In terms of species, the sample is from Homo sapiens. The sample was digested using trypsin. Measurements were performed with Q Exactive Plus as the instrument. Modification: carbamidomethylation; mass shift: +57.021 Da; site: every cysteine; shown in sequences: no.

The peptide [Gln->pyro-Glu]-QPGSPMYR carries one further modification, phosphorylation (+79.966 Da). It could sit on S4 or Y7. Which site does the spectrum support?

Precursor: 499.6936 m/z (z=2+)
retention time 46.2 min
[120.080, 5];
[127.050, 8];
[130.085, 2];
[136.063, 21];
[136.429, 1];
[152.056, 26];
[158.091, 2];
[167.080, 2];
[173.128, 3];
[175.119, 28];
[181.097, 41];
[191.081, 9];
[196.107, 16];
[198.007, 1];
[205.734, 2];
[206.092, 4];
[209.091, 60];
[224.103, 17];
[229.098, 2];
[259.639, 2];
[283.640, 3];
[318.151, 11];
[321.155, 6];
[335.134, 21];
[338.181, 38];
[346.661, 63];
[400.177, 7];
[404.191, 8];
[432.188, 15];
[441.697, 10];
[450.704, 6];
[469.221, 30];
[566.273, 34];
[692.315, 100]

Take y2+ at 338.181, y3+ at 469.221 and y4+ at 566.273: this evidence fits S4 and not Y7. [Gln->pyro-Glu]-QPGS[Phospho]PMYR, modified at S4.

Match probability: 0.99
Peaks accounted for:
m/z 158.09: y1-NH3+
m/z 175.12: y1+
m/z 181.10: a2+
m/z 191.08: b2-H2O+
m/z 209.09: b2+
m/z 229.10: int(PM)
m/z 283.64: y4++
m/z 318.15: y5-H3PO4++
m/z 321.16: y2-NH3+
m/z 335.13: b4-H3PO4+
m/z 338.18: y2+
m/z 346.66: y6-H3PO4++
m/z 432.19: b5-H3PO4+
m/z 450.70: p-H3PO4++
m/z 469.22: y3+
m/z 566.27: y4+
m/z 692.32: y6-H3PO4+